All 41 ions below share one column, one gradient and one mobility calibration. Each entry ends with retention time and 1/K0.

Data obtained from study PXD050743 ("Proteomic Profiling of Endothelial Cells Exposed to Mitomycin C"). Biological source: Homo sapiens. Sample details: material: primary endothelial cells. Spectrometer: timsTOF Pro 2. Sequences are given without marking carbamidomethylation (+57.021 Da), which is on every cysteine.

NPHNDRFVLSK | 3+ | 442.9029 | 10.4 min | 0.722
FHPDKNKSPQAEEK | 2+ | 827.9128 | 5.8 min | 1.024
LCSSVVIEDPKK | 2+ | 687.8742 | 15.8 min | 0.977
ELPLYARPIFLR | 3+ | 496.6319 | 49.4 min | 0.844
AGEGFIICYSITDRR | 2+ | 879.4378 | 37.6 min | 1.120
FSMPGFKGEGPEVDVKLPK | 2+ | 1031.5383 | 42.0 min | 1.163
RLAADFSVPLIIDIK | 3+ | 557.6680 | 57.6 min | 0.867
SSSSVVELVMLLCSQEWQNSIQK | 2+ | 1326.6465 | 62.3 min | 1.469
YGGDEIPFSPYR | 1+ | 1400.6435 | 35.6 min | 1.550
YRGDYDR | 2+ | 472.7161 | 5.6 min | 0.809
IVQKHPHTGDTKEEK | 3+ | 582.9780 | 2.6 min | 0.815
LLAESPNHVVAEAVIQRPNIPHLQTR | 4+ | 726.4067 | 38.8 min | 0.945
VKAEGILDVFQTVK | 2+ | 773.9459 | 48.6 min | 1.051
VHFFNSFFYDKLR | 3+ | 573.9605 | 43.8 min | 0.843
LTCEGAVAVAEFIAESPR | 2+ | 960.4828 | 54.7 min | 1.273
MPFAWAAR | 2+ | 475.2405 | 34.5 min | 0.803
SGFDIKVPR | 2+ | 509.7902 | 23.9 min | 0.879
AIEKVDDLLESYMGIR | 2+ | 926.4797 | 53.8 min | 1.131
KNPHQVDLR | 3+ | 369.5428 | 6.6 min | 0.747
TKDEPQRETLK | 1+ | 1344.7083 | 6.1 min | 1.534
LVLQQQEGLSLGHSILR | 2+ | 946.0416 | 40.9 min | 1.195
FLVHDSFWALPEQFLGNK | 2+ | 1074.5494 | 60.4 min | 1.217
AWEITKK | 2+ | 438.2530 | 11.0 min | 0.747
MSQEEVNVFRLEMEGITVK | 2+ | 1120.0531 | 50.7 min | 1.319
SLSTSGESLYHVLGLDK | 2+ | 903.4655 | 47.8 min | 1.171
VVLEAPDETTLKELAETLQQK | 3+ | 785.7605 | 56.5 min | 1.041
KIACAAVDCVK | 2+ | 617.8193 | 11.1 min | 0.940
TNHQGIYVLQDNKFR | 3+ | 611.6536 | 22.2 min | 0.906
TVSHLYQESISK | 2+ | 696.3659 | 13.3 min | 0.992
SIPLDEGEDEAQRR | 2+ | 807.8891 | 14.4 min | 1.047
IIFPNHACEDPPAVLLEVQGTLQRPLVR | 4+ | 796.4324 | 57.1 min | 1.023
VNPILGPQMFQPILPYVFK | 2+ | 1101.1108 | 63.2 min | 1.238
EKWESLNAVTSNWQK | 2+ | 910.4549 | 32.8 min | 1.089
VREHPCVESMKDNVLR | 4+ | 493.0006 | 14.5 min | 0.855
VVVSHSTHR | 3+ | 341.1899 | 5.2 min | 0.670
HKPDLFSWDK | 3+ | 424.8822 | 24.4 min | 0.718
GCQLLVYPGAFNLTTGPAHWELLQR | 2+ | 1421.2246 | 59.7 min | 1.516
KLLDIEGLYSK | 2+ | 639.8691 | 36.1 min | 0.955
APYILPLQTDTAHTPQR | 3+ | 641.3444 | 33.6 min | 0.915
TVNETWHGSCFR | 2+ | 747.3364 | 15.4 min | 1.022
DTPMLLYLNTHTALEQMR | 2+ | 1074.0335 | 53.1 min | 1.259